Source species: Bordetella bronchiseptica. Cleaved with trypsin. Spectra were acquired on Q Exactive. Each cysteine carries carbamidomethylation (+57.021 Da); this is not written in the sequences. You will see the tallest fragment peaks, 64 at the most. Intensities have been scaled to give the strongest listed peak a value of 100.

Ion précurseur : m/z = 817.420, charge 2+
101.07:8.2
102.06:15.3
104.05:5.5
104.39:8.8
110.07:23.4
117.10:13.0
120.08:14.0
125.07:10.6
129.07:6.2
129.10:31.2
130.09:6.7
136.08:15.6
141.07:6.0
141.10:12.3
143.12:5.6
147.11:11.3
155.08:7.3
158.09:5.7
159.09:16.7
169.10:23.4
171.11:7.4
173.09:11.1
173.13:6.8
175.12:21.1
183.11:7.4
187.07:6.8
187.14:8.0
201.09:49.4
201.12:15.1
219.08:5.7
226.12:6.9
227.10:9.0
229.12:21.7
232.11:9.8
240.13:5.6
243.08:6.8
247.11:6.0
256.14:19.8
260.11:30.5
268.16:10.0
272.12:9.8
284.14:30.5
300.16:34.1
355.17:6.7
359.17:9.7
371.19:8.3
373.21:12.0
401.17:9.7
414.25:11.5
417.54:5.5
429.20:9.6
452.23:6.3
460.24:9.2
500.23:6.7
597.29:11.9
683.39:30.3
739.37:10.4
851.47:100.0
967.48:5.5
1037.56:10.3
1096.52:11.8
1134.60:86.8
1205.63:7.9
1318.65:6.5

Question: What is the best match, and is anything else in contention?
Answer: AEVEAPWPAPATPAAR (secure)

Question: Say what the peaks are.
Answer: {"y9+": 851.47, "y11+": 1134.60, "b2+": 201.09, "b3+": 300.16, "internal-PW": 284.14, "y7+": 683.39, "internal-AP": 169.10, "internal-EV": 229.12, "y1+": 175.12, "internal-PW-CO": 256.14, "imm. W": 159.09, "imm. E": 102.06, "internal-EV-CO": 201.12, "internal-AP-CO": 141.10, "y4+": 414.25, "a2+": 173.09, "y10+": 1037.56, "b4+": 429.20, "y12+": 1205.63, "b5+": 500.23, "internal-APW": 355.17, "internal-APWP": 452.23, "y1-NH3+": 158.09, "internal-APA": 240.13}